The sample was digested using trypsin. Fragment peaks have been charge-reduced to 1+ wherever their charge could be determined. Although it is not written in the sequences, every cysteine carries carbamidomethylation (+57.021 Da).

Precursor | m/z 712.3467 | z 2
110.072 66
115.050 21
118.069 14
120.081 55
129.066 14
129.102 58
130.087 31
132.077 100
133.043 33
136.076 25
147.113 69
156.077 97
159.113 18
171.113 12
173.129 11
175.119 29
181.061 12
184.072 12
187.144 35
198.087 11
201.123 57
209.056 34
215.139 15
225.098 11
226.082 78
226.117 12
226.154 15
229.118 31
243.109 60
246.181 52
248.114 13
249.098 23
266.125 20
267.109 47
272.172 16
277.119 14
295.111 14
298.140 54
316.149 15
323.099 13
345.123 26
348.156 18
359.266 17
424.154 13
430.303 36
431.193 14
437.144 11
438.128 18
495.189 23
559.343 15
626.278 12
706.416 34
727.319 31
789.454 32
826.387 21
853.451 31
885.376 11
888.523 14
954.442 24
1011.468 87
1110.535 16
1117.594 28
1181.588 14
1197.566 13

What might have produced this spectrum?
NQNDVM(+15.99)FEAIVK
Estimated probability: 99%

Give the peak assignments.
120.081 immonium F, 129.102 y1-H2O, 130.087 y1-NH3, 147.113 y1, 225.098 b2-H2O, 226.082 b2-NH3, 243.109 b2, 246.181 y2, 348.156 int(FEA), 359.266 y3, 424.154 int(M(+15.99)FE), 430.303 y4, 495.189 int(M(+15.99)FEA), 559.343 y5, 706.416 y6, 789.454 y7-CH4SO, 853.451 y7, 888.523 y8-CH4SO, 1117.594 y10-CH4SO, 1181.588 y10

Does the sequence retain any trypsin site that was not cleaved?
Zero missed sites.

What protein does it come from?
RNA helicase (LOC118275766, A0A9R0DQG3, Spodoptera frugiperda), residues 331 to 342; number of other genes with the same peptide: 1.